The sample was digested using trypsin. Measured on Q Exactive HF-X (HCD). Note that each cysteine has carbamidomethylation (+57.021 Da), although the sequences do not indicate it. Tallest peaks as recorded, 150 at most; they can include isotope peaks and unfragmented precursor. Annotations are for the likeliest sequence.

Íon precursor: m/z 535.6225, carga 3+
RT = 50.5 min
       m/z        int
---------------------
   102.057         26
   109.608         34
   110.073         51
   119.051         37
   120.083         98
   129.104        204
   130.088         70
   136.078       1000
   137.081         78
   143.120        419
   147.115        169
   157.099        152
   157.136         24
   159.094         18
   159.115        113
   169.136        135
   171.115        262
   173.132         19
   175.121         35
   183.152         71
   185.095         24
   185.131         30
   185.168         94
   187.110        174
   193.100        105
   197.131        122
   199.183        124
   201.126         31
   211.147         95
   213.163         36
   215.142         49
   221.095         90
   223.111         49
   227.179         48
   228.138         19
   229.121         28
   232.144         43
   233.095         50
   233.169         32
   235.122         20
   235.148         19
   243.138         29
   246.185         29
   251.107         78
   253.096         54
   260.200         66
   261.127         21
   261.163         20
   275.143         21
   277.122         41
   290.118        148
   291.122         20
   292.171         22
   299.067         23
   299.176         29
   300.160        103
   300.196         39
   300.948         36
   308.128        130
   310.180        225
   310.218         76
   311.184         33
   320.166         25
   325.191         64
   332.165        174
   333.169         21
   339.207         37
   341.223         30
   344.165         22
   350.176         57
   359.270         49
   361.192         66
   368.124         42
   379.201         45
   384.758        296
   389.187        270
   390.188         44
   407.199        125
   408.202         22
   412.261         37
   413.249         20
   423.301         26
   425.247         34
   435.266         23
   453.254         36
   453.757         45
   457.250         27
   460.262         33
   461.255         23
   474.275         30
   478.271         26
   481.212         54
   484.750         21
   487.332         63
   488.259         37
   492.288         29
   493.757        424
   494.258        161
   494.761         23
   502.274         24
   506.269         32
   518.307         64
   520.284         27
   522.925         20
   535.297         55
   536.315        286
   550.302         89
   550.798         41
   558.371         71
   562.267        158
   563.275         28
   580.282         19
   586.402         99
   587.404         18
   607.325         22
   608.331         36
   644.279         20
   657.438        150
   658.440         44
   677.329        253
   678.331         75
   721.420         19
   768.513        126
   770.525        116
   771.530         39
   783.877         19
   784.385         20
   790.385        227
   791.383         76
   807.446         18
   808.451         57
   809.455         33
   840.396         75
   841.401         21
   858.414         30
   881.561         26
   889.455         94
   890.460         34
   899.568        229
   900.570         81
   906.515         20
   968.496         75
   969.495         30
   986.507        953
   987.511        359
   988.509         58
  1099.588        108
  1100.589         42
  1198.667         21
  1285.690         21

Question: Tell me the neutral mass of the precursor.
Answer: The calculation (m/z − 1.00728) × 3 returns 1603.846 Da.

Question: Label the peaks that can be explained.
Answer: 147.115 y1+ +K, 310.180 y2+ +Y, 562.267 y4+ +HD, 790.385 y6+ +LD, 889.455 y7+ +V, 986.507 y8+ +P, 493.757 y8++, 1099.588 y9+ +I, 550.302 y9++, 1198.667 y10+ +V, 1285.690 y11+ +S, 157.099 b2+ +VG, 320.166 b3+ +Y, 407.199 b4+ +S, 506.269 b5+ +V, 130.088 y1-NH3+, 968.496 y8-H2O+, 484.750 y8-H2O++, 389.187 b4-H2O+, 488.259 b5-H2O+, 129.104 a2+, 292.171 a3+, 379.201 a4+, 478.271 a5+, 159.115 internal SV-CO, 169.136 internal PV-CO, 183.152 internal IP-CO, 185.168 internal VI-CO, 187.110 internal SV, 193.100 internal GY-CO, 197.131 internal PV, 201.126 internal LD-CO, 211.147 internal IP, 213.163 internal VI, 221.095 internal GY, 223.111 internal YS-CO, 229.121 internal LD, 233.095 internal YS-H2O, 251.107 internal YS, 253.096 internal DH, 290.118 internal GYS-H2O, 300.196 internal SVI, 308.128 internal GYS, 310.218 internal VIP, 332.165 internal YSV-H2O, 350.176 internal YSV, 368.124 internal DHD, 423.301 internal IPVL, 425.247 internal PVLD, 481.212 internal LDHD, 110.073 imm H, 136.078 imm Y, 137.081 imm Y M+1, 291.122 internal GYS-H2O M+1, 311.184 y2+ M+1, 333.169 internal YSV-H2O M+1, 390.188 b4-H2O+ M+1, 408.202 b4+ M+1, 494.258 y8++ M+1, 494.761 y8++ M+2, 563.275 y4+ M+1, 791.383 y6+ M+1, 890.460 y7+ M+1, 969.495 y8-H2O+ M+1, 987.511 y8+ M+1, 988.509 y8+ M+2, 1100.589 y9+ M+1

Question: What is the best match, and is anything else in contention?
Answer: VGYSVIPVLDHDYK [near certain]
Looks chimeric with: AVELAVQLVK, charge 2, m/z 535.34; its peaks: 171.115 b2+, 246.185 y2+, 300.160 b3+, 359.270 y3+, 487.332 y4+, 586.402 y5+, 657.438 y6+, 770.525 y7+, 899.568 y8+